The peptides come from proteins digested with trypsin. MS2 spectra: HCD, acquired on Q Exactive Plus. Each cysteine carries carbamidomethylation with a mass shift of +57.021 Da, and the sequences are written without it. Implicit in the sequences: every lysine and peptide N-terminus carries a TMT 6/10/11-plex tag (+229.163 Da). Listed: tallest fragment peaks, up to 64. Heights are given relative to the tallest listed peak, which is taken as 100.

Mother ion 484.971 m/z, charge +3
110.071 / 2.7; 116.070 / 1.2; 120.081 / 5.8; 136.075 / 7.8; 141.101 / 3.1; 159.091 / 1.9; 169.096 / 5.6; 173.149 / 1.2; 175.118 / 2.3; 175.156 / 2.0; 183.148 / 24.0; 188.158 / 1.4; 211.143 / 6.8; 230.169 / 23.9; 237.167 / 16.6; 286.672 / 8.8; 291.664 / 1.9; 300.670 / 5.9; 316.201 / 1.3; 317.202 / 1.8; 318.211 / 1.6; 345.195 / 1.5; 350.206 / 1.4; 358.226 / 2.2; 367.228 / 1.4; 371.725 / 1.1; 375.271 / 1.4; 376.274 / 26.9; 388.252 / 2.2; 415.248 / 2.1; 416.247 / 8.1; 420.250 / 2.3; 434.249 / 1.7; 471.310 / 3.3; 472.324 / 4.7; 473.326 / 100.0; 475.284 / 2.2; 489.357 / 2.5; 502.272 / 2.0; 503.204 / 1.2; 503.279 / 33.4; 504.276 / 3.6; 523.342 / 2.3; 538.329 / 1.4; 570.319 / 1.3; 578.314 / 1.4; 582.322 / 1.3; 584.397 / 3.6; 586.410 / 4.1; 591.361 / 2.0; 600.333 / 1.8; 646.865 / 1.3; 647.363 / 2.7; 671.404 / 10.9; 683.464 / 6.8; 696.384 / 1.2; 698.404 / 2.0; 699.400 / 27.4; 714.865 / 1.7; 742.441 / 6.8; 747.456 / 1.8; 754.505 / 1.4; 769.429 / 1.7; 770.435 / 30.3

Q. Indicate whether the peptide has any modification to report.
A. Modifications to report: none.

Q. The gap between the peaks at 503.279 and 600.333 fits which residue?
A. With a residue mass of 97.053, proline (P) matches the gap of 97.054.

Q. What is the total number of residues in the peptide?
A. Residues: 9.

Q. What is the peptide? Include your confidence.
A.
* WSPVAPLPK (confident)

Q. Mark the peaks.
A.
  141.10 internal-AP-CO
  159.09 W immonium
  169.10 internal-AP
  183.15 internal-PL-CO
  211.14 internal-PL
  230.17 cleaved tag
  237.17 y(2)++
  376.27 y(1)
  388.25 a(1)
  416.25 b(1)
  473.33 y(2)
  475.28 a(2)
  503.28 b(2)
  582.32 b(3)-H2O
  586.41 y(3)
  600.33 b(3)
  671.40 a(4)
  683.46 y(4)
  699.40 b(4)
  742.44 a(5)
  754.51 y(5)
  770.44 b(5)

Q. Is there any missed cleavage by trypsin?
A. Count: 0.

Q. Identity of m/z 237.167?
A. m/z 237.167 is assigned as y(2)++, that is, the last 2 residues (PK), charge 2+.